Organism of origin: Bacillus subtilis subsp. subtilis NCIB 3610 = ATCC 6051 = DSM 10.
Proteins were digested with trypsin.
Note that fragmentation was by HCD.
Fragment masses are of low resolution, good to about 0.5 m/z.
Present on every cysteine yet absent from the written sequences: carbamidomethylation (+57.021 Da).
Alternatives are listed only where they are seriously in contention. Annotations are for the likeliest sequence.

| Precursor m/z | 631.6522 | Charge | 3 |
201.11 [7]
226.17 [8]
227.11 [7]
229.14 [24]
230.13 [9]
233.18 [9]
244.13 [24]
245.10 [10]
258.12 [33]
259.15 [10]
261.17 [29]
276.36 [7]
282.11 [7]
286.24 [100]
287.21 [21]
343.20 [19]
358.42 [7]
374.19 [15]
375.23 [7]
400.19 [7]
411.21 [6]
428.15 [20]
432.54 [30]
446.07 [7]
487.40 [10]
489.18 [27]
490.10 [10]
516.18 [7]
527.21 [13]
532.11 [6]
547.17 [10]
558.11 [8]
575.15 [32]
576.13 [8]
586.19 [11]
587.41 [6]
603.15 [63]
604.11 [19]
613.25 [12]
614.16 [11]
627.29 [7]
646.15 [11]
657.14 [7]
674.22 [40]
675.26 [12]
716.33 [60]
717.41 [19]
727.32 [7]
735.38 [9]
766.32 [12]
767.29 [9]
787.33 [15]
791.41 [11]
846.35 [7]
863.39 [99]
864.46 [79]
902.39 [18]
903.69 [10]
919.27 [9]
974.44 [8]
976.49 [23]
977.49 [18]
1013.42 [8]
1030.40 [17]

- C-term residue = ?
  K, lysine.

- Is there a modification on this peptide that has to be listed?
  No.

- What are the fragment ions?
  261.17	y2
374.19	y3
428.15	b4-H2O
446.07	b4
489.18	y4
490.10	y4 isotope
516.18	b9²⁺
547.17	a5
558.11	b5-NH3
575.15	b5
576.13	b5 isotope
586.19	y5-NH3
603.15	y5
604.11	y5 isotope
657.14	b6-NH3
674.22	b6
675.26	b6 isotope
716.33	y6
717.41	y6 isotope
787.33	b7
846.35	y7-NH3
863.39	y7
902.39	b8
974.44	y8-NH3
1013.42	b9-NH3
1030.40	b9

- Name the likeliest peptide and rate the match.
  FPSNEVLDQFLNDLNK
Confidence: almost certain, 99%

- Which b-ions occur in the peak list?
  b4, b5, b6, b7, b8 and b9.

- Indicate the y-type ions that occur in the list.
  y2, y3, y4, y5, y6 and y7.

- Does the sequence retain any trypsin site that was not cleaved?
  Count: 0.

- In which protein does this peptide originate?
  HTH-type transcriptional regulator LrpA (lrpA, P96652), residues 109 to 124.